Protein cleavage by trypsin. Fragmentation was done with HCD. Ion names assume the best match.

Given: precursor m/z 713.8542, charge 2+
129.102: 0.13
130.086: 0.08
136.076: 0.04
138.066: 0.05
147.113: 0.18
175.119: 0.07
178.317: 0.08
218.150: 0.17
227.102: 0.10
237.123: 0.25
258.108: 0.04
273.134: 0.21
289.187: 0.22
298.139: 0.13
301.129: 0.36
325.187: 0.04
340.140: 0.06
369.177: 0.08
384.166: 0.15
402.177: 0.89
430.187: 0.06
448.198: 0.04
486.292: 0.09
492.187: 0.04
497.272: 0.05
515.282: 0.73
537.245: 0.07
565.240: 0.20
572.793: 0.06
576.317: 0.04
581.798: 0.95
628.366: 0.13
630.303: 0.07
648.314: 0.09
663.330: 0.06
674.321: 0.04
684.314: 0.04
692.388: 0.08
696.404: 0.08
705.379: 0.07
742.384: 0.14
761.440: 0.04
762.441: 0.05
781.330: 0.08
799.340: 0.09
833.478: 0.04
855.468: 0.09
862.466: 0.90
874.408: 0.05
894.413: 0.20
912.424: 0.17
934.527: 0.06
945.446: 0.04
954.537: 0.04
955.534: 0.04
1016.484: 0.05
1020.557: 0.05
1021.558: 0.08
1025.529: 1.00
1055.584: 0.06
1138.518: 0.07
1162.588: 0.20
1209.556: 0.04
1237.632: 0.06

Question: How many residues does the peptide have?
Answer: Its length is 12 residues.

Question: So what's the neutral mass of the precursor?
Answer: 1425.694 Da, the result of (m/z minus 1.00728) times 2.

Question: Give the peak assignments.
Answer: 147.113 -> y1, 218.150 -> y2, 289.187 -> y3, 515.282 -> y5, 628.366 -> y6, 862.466 -> y8, 1025.529 -> y9, 1162.588 -> y10, 581.798 -> y10^2, 663.330 -> y11^2, 402.177 -> b3, 565.240 -> b4, 799.340 -> b6, 912.424 -> b7, 1138.518 -> b9, 1209.556 -> b10, 129.102 -> y1-18, 130.086 -> y1-17, 497.272 -> y5-18, 572.793 -> y10-18^2, 384.166 -> b3-18, 781.330 -> b6-18, 894.413 -> b7-18, 237.123 -> a2, 537.245 -> a4, 227.102 -> internal PE, 273.134 -> internal YH-28, 298.139 -> internal PEA, 301.129 -> internal YH, 369.177 -> internal PEAA, 448.198 -> internal HYF, 136.076 -> imm(Y)

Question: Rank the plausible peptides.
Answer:
- TYHYFSLPEAAK (0.99)

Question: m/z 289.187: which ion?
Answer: m/z 289.187 is due to y3, that is, the last 3 residues (AAK), charge 1+.